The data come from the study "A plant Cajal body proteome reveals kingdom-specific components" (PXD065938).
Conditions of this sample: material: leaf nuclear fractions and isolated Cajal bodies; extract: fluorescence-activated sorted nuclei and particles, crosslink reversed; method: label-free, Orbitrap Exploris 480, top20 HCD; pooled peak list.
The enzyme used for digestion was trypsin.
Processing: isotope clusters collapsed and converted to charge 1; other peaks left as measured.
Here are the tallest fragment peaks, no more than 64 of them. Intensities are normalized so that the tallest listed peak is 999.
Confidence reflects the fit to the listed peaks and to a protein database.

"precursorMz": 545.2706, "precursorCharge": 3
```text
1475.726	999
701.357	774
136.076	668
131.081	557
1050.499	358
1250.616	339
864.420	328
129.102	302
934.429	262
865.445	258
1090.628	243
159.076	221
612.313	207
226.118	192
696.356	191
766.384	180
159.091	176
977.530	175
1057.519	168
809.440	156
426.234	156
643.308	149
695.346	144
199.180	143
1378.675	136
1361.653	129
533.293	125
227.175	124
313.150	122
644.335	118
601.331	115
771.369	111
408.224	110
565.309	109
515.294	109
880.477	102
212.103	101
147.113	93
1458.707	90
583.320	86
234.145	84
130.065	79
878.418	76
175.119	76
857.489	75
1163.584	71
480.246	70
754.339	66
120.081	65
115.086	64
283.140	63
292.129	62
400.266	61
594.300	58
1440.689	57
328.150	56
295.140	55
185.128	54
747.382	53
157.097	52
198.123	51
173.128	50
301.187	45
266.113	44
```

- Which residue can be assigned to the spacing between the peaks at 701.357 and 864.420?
  Delta = 163.063; match: tyrosine (Y) (residue mass 163.063).

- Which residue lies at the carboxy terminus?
  Lysine, i.e. K.

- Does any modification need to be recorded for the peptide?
  No modifications to list.

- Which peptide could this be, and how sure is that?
  SAPQSIWYGEDRPK - high, 99%

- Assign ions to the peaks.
  y1 +K = 147.113, y3 +RP = 400.266, y4 +D = 515.294, y5 +E = 644.335, y6 +G = 701.357, y7 +Y = 864.420, y8 +W = 1050.499, y9 +I = 1163.584, y10 +S = 1250.616, y11 +Q = 1378.675, y12 +P = 1475.726, b2 +SA = 159.076, y1-H2O = 129.102, y11-NH3 = 1361.653, y12-NH3 = 1458.707, a2 = 131.081, PQ-CO internal = 198.123, PQ internal = 226.118, PQS-H2O internal = 295.140, PQS internal = 313.150, PQSI internal = 426.234, PQSIW internal = 612.313, immonium Y = 136.076, immonium W = 159.091

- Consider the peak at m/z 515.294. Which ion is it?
  The peak at m/z 515.294 is y4: the last 4 residues (DRPK), charge 1+.

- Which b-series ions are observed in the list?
  b2.

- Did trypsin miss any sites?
  No, none.

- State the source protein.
  Chlorophyll a-b binding protein 36, chloroplastic (CAB36, P27494, Nicotiana tabacum), residues 43 to 56; it is shared, with other genes numbering 5.